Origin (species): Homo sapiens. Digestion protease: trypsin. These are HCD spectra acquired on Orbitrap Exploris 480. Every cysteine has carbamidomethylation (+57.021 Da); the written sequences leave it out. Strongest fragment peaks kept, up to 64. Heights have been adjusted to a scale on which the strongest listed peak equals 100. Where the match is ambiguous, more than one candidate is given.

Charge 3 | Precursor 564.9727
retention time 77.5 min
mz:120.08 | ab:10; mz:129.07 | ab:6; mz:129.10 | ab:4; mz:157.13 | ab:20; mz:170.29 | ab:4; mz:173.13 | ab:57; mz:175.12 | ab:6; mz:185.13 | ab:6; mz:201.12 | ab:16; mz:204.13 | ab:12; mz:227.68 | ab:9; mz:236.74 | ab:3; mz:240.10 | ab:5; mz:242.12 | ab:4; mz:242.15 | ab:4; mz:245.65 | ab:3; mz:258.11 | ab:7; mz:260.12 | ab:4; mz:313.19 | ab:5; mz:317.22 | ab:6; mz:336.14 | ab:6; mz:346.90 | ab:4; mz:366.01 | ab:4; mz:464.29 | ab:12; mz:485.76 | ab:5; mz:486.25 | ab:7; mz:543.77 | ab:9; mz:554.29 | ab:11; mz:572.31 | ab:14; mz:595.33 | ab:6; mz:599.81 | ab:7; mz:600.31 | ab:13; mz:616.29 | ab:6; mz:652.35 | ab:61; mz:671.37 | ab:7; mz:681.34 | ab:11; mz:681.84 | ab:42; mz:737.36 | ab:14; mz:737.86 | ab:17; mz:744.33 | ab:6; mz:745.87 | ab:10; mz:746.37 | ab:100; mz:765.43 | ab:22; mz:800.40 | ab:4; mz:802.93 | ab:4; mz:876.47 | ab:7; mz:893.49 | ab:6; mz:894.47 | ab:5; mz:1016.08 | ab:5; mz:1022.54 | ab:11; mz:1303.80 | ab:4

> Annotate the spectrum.
204.13  y2 +GK
317.22  y3 +L
464.29  y4 +F
595.33  y5 +M
652.35  y6 +G
765.43  y7 +I
893.49  y8 +Q
1022.54  y9 +E
185.13  b2 +AL
313.19  b3 +Q
572.31  b6 +STA
671.37  b7 +V
129.10  y1-H2O
876.47  y8-NH3
746.37  y14-NH3++
802.93  y15-NH3++
554.29  b6-H2O
157.13  a2
240.10  int(EQ-H2O)
242.12  int(STA-H2O)
242.15  int(LQ)
258.11  int(EQ)
260.12  int(STA)
336.14  int(GMF)
120.08  imm. F

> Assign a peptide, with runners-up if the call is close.
ALQSTAVEQIGMFLGK
Certainty: 99%

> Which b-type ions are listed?
b2, b3, b6 and b7.

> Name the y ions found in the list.
y2, y3, y4, y5, y6, y7, y8 and y9.

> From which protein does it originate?
Atypical kinase COQ8A, mitochondrial (COQ8A, Q8NI60), residues 42 to 57.

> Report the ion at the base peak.
The ion y14-NH3++ accounts for m/z 746.37: the last 14 residues (QSTAVEQIGMFLGK), charge 2+ after loss of ammonia.